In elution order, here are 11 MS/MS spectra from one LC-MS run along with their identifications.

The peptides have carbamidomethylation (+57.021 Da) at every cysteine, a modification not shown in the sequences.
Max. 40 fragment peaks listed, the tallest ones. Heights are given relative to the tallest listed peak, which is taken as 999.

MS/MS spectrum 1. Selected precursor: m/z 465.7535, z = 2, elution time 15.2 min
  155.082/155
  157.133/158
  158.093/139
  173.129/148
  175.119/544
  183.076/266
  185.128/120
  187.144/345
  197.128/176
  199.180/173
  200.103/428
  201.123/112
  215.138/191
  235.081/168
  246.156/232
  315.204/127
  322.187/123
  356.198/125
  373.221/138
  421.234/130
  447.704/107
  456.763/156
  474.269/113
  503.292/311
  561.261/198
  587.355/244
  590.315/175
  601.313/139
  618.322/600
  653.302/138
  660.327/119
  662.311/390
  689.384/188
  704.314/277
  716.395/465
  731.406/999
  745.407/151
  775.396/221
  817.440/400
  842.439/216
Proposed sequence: AQVENLTR
ID confidence: 90%
Fragment annotation: y1-NH3 158.093; y1 175.119; b2-NH3 183.076; b2 200.103; y7-H2O 2+ 421.234; y4 503.292; y6 731.406; y7-NH3 842.439

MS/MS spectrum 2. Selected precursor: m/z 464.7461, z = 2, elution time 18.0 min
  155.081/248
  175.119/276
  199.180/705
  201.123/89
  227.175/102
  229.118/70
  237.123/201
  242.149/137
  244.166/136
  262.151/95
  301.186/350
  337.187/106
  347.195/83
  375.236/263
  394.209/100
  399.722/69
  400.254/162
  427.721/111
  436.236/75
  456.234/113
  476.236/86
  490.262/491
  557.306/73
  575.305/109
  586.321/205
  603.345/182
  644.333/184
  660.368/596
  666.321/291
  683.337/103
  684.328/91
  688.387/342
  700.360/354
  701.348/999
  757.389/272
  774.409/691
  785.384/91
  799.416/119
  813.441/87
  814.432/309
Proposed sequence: GPNGLDLSR
ID confidence: 99%
Fragment annotation: b2 155.081; y1 175.119; int(LS) 201.123; int(LD) 229.118; y4-NH3 2+ 237.123; y2 262.151; y3 375.236; y8-NH3 2+ 427.721; y8 2+ 436.236; precursor-NH3 2+ 456.234; y4 490.262; y5-NH3 586.321; y5 603.345; y6 660.368; y7-NH3 757.389; y7 774.409

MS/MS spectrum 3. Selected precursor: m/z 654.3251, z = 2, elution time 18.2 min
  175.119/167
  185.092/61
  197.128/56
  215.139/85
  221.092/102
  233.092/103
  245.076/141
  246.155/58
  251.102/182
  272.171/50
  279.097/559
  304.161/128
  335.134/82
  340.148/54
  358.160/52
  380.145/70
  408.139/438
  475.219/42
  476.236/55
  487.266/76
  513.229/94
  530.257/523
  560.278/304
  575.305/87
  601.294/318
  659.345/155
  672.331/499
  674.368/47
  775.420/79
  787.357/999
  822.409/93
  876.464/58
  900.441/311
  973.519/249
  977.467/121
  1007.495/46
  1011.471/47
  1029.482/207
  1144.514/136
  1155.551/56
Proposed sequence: YGNPTTVVAEEK
ID confidence: 90%
Fragment annotation: b2 221.092; b3 335.134; y4 476.236; y9 2+ 487.266; y5 575.305; y6 674.368; y7 775.420; y8 876.464; y9 973.519; b11-NH3 1144.514

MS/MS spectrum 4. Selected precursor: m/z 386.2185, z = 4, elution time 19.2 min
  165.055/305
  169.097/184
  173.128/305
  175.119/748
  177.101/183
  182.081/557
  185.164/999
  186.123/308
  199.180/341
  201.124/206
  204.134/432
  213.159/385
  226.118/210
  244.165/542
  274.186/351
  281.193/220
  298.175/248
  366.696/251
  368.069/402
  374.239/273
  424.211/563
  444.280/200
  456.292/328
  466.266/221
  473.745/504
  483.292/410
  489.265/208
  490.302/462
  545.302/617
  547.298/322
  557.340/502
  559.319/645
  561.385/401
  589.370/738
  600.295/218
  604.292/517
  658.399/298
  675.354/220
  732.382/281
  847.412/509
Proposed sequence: GKPSIIVDKDDGLGK
ID confidence: 99%
Fragment annotation: b2-NH3 169.097; b2 186.123; y2 204.134; int(PSI) 298.175; y7 2+ 366.696; y4 374.239; y8 2+ 424.211; b5-NH3 466.266; y9 2+ 473.745; b5 483.292; y5 489.265; y6 604.292; y7 732.382; y8 847.412

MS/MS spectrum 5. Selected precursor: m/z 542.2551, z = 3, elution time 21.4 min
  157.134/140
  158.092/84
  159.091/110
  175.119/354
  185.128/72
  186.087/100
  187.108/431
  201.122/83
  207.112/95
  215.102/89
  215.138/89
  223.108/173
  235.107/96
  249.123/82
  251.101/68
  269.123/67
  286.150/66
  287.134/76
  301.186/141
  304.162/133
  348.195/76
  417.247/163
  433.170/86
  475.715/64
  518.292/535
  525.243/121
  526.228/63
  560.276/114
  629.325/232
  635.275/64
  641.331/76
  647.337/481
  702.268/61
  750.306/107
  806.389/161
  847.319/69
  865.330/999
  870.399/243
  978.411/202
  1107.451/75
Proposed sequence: YAREDDDLETLER
ID confidence: 99%
Fragment annotation: y1-NH3 158.092; y1 175.119; a2 207.112; int(TL) 215.138; b2 235.107; y2-H2O 286.150; y2-NH3 287.134; y2 304.162; y3 417.247; b7 2+ 433.170; y4 518.292; y5-H2O 629.325; b5 635.275; y5 647.337; b6 750.306; b7-H2O 847.319; b7 865.330; b8 978.411; b9 1107.451

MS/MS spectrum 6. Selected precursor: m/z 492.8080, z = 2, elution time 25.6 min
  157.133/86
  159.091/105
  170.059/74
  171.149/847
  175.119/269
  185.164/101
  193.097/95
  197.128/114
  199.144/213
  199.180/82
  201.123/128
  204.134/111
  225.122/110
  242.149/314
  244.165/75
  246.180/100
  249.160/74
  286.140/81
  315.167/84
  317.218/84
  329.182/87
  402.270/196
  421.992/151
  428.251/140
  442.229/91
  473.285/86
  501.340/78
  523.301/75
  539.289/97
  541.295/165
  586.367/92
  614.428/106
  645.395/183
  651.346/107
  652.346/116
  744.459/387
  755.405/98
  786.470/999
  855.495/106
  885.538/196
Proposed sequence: VVGDLVGVVK
ID confidence: 99%
Fragment annotation: a2 171.149; b2 199.144; y2 246.180; int(GDL) 286.140; y4 402.270; y5 501.340; y8 786.470; y9 885.538

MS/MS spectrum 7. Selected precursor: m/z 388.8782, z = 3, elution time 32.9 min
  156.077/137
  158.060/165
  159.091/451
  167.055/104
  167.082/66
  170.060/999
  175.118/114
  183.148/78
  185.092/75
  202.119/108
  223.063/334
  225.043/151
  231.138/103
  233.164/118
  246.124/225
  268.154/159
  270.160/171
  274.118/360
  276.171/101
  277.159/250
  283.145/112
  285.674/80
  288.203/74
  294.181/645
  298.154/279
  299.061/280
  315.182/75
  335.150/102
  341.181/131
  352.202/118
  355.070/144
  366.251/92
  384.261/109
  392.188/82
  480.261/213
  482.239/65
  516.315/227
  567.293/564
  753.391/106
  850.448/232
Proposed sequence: WKPSVSWFK
ID confidence: 99%
Fragment annotation: imm. W 159.091; y2-H2O 276.171; y2 294.181; b2-NH3 298.154; b2 315.182; y3 480.261; b4-NH3 482.239; y4 567.293; y6 753.391; y7 850.448

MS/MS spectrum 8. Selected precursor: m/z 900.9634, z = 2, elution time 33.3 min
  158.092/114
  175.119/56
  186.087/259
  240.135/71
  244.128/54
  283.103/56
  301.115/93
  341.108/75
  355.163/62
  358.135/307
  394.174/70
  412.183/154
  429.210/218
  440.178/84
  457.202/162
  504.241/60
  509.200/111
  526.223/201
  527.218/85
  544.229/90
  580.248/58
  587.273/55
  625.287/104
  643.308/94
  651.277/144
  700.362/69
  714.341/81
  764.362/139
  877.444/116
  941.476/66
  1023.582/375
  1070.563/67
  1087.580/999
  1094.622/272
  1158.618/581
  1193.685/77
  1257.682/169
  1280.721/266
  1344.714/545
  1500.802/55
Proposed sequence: NADGVSVAPLLLM[Oxidation]NQDK
ID confidence: 99%
Fragment annotation: a2 158.092; b2 186.087; y2-H2O 244.128; b3-H2O 283.103; b3 301.115; b4-NH3 341.108; b4 358.135; a5 429.210; b5-NH3 440.178; b5 457.202; y4 504.241; b6-H2O 526.223; b6 544.229; b7-H2O 625.287; b7 643.308; y5 651.277; y6-CH4SO 700.362; b8 714.341; y6 764.362; y7 877.444; y9-CH4SO 1023.582; y9-NH3 1070.563; y9 1087.580; y10-CH4SO 1094.622; y10 1158.618; y11-CH4SO 1193.685; y11 1257.682; y12-CH4SO 1280.721; y12 1344.714; y14 1500.802

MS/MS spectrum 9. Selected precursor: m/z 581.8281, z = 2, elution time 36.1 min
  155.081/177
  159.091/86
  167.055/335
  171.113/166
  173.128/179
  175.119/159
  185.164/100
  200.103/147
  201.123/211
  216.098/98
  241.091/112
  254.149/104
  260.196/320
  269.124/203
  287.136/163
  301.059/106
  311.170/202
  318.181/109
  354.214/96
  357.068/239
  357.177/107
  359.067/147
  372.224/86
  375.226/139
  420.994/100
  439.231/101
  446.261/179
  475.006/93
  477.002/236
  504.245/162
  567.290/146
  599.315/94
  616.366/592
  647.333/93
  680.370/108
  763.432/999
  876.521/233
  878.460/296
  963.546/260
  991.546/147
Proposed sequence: AGASLFGIADLK
ID confidence: 99%
Fragment annotation: int(GI) 171.113; int(SL-CO) 173.128; b3 200.103; int(SL) 201.123; int(GAS) 216.098; y2 260.196; b4-H2O 269.124; b4 287.136; int(LFG) 318.181; int(GIAD) 357.177; y3 375.226; y4 446.261; y6 616.366; y7 763.432; y8 876.521; y9 963.546

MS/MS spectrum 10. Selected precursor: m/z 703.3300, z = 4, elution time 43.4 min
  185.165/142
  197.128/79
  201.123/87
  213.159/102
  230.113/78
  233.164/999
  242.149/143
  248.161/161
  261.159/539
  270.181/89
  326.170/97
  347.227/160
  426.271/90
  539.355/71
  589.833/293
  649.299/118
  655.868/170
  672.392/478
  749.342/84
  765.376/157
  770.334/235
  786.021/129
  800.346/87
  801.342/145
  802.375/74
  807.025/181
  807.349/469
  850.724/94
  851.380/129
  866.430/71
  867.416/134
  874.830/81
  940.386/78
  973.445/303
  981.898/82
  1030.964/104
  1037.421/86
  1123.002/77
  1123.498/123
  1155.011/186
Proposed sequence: LFIQTM[Oxidation]DPDHEDRFDFDPLDVTK
ID confidence: 90%
Fragment annotation: int(VT) 201.123; int(QT) 230.113; a2 233.164; int(IQ) 242.149; y2 248.161; b2 261.159; int(DPL) 326.170; y3 347.227; y16 3+ 649.299; y6 672.392; y19 3+ 770.334; y21 3+ 850.724; y14 2+ 867.416; y16 2+ 973.445; y17 2+ 1030.964; y19-CH4SO 2+ 1123.002; y19-CH4SO 2+ 13C 1123.498; y19 2+ 1155.011

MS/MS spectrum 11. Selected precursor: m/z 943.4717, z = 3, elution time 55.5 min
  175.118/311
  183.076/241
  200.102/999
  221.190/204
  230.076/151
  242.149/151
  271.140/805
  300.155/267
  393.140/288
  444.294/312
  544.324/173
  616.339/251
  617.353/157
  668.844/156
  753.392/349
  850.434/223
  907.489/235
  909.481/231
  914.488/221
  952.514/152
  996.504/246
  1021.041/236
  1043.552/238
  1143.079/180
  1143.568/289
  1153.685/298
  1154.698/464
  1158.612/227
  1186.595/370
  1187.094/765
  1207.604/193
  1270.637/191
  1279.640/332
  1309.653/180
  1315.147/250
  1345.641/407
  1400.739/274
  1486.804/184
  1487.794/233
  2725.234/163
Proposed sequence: AQAWSDEDLLDALNQLEEGLKDNIK
ID confidence: 90%
Fragment annotation: b2-NH3 183.076; b2 200.102; b3 271.140; int(LDA) 300.155; y5 617.353; y15 2+ 850.434; y18 2+ 1021.041; y20 2+ 1143.079; y21 2+ 1186.595; y21 2+ 13C 1187.094; y22-H2O 2+ 1270.637; y22 2+ 1279.640; y23 2+ 1315.147; y12 1400.739

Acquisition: Sample origin: Nicotiana benthamiana. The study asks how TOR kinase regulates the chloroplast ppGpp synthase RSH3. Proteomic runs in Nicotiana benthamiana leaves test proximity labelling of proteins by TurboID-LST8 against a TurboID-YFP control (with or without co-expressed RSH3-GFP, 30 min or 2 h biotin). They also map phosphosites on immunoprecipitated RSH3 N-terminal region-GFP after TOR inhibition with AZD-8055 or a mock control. Recorded for this sample: material: leaf; treatment: biotin labelling; time: 30 min; extract: streptavidin enrichment of biotinylated proteins. Digestion was done with trypsin. Note that the data were acquired on Q Exactive with HCD fragmentation.